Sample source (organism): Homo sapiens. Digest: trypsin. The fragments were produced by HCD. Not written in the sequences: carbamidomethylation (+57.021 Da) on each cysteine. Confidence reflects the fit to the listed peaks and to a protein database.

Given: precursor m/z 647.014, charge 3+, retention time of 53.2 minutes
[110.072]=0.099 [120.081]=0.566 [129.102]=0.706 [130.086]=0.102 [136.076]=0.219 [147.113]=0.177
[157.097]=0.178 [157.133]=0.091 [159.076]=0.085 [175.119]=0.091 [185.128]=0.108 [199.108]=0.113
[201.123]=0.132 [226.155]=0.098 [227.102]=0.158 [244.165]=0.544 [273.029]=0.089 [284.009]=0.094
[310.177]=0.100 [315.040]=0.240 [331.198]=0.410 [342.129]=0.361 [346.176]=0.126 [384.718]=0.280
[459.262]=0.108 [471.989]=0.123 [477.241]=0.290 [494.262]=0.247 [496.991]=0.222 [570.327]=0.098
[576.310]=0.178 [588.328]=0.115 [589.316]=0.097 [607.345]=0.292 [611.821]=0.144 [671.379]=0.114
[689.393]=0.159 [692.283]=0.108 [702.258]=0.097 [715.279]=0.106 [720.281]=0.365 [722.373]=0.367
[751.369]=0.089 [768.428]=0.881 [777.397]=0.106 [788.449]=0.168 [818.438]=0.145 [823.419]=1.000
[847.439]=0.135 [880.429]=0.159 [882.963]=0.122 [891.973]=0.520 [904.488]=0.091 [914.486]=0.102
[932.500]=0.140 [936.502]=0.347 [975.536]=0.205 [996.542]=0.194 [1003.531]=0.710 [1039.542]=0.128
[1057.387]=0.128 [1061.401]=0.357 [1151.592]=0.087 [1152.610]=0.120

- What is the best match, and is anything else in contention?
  {"GVFQRVTGSAITDLYSPK": "99%"}

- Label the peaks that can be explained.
  120.081 [Imm-F] | 129.102 [a(2)] | 130.086 [y(1)-NH3] | 136.076 [Imm-Y] | 147.113 [y(1)] | 157.097 [b(2)] | 157.133 [int(AI-CO)] | 159.076 [int(TG)] | 185.128 [int(AI)] | 201.123 [int(VT)] | 226.155 [y(2)-H2O] | 244.165 [y(2)] | 331.198 [y(3)] | 494.262 [y(4)] | 588.328 [b(5)] | 607.345 [y(5)] | 722.373 [y(6)] | 788.449 [b(7)] | 818.438 [y(15)²⁺] | 823.419 [y(7)] | 882.963 [y(16)-H2O²⁺] | 891.973 [y(16)²⁺] | 914.486 [b(9)-H2O] | 932.500 [b(9)] | 936.502 [y(8)] | 975.536 [a(10)] | 1003.531 [b(10)] | 1151.592 [y(11)]

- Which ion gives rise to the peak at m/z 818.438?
  For m/z 818.438, the assignment is y(15)²⁺: the last 15 residues (QRVTGSAITDLYSPK), charge 2+.

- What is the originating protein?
  Prolyl 4-hydroxylase subunit alpha-3 (P4HA3, Q7Z4N8), residues 157 to 174.